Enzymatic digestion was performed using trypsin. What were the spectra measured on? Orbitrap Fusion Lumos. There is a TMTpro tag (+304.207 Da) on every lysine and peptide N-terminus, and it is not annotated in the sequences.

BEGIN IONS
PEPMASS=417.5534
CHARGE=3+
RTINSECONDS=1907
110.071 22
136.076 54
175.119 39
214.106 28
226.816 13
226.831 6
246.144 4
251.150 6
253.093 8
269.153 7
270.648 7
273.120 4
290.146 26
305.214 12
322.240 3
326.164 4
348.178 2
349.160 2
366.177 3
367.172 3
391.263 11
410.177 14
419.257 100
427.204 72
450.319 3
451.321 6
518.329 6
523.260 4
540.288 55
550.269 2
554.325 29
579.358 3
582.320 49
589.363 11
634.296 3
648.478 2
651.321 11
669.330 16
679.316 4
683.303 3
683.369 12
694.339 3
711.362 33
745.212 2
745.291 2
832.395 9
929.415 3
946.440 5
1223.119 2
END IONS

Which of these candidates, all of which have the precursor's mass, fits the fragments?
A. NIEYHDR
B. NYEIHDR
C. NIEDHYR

B, that is, NYEIHDR. Looking at matched b and y ions, we get 6 for A, 11 for B and 3 for C.

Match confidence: 0.99
Ions assigned:
110.071  imm H
136.076  imm Y
175.119  y1+
214.106  y3++
251.150  int. IH
253.093  int. HD
270.648  y4++
273.120  y2-NH3+
290.146  y2+
305.214  whole tag
326.164  y5-H2O++
366.177  int. IHD
391.263  a1+
410.177  y3-NH3+
419.257  b1+
427.204  y3+
523.260  y4-NH3+
540.288  y4+
554.325  a2+
582.320  b2+
651.321  y5-H2O+
669.330  y5+
683.369  a3+
694.339  b3-NH3+
711.362  b3+
832.395  y6+